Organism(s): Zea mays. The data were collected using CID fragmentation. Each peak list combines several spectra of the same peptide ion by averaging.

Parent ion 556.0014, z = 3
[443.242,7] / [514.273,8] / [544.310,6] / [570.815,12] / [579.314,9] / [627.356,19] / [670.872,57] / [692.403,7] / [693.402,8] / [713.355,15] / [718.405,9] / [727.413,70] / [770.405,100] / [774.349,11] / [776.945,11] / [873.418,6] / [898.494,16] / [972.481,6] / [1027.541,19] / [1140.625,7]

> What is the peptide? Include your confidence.
1. LVISLLEKPELQQR, very high

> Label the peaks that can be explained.
y4+: 544.310
y6+: 770.405
y7+: 898.494
y8+: 1027.541
y8++: 514.273
y9+: 1140.625
y9++: 570.815
y10++: 627.356
y11++: 670.872
y12++: 727.413
y13++: 776.945
y12-H2O++: 718.405
SLLE internal: 443.242